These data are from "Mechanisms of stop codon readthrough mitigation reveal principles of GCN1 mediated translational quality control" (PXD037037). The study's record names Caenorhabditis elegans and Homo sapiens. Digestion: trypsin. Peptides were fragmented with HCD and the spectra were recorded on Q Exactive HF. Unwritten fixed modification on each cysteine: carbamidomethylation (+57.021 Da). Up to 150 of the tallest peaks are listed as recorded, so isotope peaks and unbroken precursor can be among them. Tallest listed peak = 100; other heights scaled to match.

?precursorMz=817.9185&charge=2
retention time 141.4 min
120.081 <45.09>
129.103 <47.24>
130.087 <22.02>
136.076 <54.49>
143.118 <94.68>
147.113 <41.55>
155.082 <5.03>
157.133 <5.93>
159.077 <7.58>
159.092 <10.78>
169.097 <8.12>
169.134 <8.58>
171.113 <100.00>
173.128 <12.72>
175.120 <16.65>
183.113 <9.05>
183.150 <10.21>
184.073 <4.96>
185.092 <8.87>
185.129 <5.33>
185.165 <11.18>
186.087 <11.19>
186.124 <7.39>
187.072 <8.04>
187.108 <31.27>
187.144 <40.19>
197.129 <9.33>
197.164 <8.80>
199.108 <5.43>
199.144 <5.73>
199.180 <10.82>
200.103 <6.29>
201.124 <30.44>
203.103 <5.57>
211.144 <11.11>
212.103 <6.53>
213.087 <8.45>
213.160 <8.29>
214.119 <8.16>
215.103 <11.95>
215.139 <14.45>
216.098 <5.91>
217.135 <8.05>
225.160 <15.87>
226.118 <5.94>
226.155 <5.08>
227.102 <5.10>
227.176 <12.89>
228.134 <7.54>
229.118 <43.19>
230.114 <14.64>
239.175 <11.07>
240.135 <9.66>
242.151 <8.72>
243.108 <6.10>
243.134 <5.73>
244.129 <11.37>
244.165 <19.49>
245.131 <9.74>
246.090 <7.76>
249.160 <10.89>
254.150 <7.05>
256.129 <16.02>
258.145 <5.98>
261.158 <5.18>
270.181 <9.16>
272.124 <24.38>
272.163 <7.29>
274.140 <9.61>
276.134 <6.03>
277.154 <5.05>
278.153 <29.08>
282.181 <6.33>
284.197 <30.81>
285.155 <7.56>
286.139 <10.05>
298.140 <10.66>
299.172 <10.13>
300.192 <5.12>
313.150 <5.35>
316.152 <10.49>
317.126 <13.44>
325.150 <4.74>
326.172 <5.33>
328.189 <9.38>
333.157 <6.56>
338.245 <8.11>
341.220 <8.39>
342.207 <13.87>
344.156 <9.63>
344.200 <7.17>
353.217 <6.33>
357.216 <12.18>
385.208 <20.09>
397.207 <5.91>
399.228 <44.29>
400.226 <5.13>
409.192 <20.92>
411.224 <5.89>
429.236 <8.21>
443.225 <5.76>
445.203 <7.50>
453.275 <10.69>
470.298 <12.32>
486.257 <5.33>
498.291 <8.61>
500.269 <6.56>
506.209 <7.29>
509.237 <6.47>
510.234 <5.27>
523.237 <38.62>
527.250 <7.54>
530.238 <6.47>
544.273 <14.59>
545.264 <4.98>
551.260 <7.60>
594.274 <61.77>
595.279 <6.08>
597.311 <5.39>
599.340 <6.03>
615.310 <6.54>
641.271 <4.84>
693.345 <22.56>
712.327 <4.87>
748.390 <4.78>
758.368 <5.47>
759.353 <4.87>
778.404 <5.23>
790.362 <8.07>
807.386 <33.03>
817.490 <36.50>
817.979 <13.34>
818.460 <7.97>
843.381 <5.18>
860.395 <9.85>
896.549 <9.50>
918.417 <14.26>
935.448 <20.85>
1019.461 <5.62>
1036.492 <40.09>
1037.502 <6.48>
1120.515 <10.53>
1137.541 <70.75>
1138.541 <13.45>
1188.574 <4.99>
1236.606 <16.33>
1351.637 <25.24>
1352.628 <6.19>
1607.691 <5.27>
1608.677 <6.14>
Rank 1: GLLDVTTQNVANMMK
Assignment confidence: 0.99
Formula: C68H119N19O23S2
Monoisotopic mass: 1633.8168 Da
Mass error: +3.5 ppm
Matched intensity: 56%
Cleavages seen: 13 of 14
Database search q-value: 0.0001
Matched peaks: 147.113 y1 | 278.153 y2 | 409.192 y3 | 523.237 y4 | 594.274 y5 | 693.345 y6 | 807.386 y7 | 935.448 y8 | 1036.492 y9 | 1137.541 y10 | 1236.606 y11 | 1351.637 y12 | 171.113 b2 | 284.197 b3 | 399.228 b4 | 498.291 b5 | 599.340 b6 | 129.103 y1-H2O | 130.087 y1-NH3 | 506.209 y4-NH3 | 790.362 y7-NH3 | 918.417 y8-NH3 | 1019.461 y9-NH3 | 510.234 y9-NH3++ | 1120.515 y10-NH3 | 143.118 a2 | 470.298 a5 | 173.128 int. VT-CO | 183.113 int. VT-H2O | 185.092 int. TT-H2O | 186.087 int. AN | 186.124 int. NV-CO | 187.108 int. DV-CO | 199.180 int. LL-CO | 201.124 int. VT | 203.103 int. TT | 212.103 int. TQ-H2O | 214.119 int. NV | 215.103 int. DV | 227.176 int. LL | 229.118 int. LD | 230.114 int. TQ | 243.108 int. QN | 246.090 int. NM | 285.155 int. NVA | 298.140 int. DVT-H2O | 316.152 int. DVT | 317.126 int. ANM | 328.189 int. LDV | 344.156 int. TQN | 429.236 int. LDVT | 443.225 int. TQNV | 445.203 int. TTQN | 595.279 y5 isotope | 1037.502 y9 isotope | 1138.541 y10 isotope